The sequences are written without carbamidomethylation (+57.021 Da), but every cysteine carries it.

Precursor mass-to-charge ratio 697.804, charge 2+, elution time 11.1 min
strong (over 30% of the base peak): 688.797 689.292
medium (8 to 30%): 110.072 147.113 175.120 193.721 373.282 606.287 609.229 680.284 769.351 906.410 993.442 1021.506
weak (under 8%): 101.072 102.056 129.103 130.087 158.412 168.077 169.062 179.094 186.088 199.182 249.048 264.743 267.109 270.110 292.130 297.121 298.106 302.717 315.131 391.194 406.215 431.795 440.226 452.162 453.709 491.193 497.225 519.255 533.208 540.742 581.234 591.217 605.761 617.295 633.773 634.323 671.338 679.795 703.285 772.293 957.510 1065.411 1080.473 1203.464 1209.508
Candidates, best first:
1) QGQ(+0.98)SSHYSQTDR	0.99
Mods: deamidation on Q3; Elemental formula: C55H83N19O24; Theoretical neutral mass: 1393.5858 Da; Explained intensity: 72%; Bonds covered: 10 of 11; Protein match: Repetin (RPTN, Q6XPR3); Residues: 313-324; Species: Homo sapiens; Residues whose order the peaks leave open: T10-D11
Assignments:
175.120: y1
391.194: y3
519.255: y4
606.287: y5
769.351: y6
906.410: y7
453.709: y7++
993.442: y8
497.225: y8++
1080.473: y9
540.742: y9++
1209.508: y10
633.773: y11++
186.088: b2
315.131: b3
168.077: b2-H2O
169.062: b2-NH3
297.121: b3-H2O
298.106: b3-NH3
609.229: b6-NH3
772.293: b7-NH3
1203.464: b11-NH3
101.072: a1
688.797: prec-H2O++
689.292: prec-NH3++
110.072: Imm-H

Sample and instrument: Organism: Homo sapiens. The sample: material: saliva; clinical group: healthy. Proteins were subjected to digestion with trypsin. For these spectra the fragmentation method was HCD.